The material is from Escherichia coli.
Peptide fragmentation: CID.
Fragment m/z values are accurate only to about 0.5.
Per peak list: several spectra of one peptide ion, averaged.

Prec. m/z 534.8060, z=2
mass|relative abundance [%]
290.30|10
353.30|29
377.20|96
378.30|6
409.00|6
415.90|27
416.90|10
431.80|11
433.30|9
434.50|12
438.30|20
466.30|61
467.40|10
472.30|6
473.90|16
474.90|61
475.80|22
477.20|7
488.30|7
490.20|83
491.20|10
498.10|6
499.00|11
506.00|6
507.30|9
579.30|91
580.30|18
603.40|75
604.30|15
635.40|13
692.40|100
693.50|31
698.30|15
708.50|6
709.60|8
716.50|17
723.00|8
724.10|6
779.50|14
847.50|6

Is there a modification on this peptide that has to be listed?
Yes, this peptide carries cyclisation to pyroglutamate on Q1.

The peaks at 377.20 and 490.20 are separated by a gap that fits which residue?
Gap 113.00: leucine or isoleucine (L/I), residue mass 113.08.

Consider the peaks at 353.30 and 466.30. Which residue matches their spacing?
Delta = 113.00; match: leucine or isoleucine (L/I) (residue mass 113.08).

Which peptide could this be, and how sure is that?
#1 Q(-17.03)LQILLSDR, secure, 99%

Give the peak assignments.
y_2 290.30, b_3 353.30, y_3 377.20, y_3 isotope 378.30, b_4 466.30, b_4 isotope 467.40, y_4-18 472.30, y_4 490.20, y_4 isotope 491.20, b_5 579.30, b_5 isotope 580.30, y_5 603.40, y_5 isotope 604.30, b_6 692.40, b_6 isotope 693.50, y_6 716.50, b_7 779.50